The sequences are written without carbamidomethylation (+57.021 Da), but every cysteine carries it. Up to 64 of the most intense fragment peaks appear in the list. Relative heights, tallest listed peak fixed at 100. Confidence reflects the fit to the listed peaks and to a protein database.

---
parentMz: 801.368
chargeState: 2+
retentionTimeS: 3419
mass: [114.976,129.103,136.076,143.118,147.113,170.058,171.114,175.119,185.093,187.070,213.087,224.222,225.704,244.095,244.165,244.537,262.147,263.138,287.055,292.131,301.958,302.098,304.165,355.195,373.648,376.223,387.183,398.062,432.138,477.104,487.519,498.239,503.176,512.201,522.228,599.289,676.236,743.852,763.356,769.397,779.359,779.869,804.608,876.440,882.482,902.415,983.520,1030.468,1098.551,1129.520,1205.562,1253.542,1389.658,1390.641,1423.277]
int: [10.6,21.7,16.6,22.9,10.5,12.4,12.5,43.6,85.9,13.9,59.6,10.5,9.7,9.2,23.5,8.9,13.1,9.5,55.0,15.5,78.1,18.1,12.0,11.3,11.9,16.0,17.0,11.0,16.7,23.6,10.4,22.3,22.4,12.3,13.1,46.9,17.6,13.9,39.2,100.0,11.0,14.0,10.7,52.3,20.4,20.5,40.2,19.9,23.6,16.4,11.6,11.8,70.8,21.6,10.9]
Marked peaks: 175.119 = y1; 262.147 = y2; 763.356 = y7; 876.440 = y8; 1205.562 = y11; 1389.658 = y13; 743.852 = y14^2; 213.087 = b2; 512.201 = b5; 292.131 = b3-H2O; 185.093 = a2
Possible identities:
1. DPPSDDVIETEAASR | 99%
Elemental formula: C65H104N18O29
Share of listed intensity explained: 31%
Bond coverage: 8 of 14
Observed mass: 1600.721 Da
Residues whose order the peaks leave open: P3-S4, D6-V7, E9-A13

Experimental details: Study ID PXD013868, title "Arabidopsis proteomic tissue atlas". The sample was prepared from Arabidopsis thaliana. The sample: strain: Columbia-0; genotype: wild type. For digestion, trypsin was used. The instrument was Q Exactive HF, and the fragmentation method was HCD.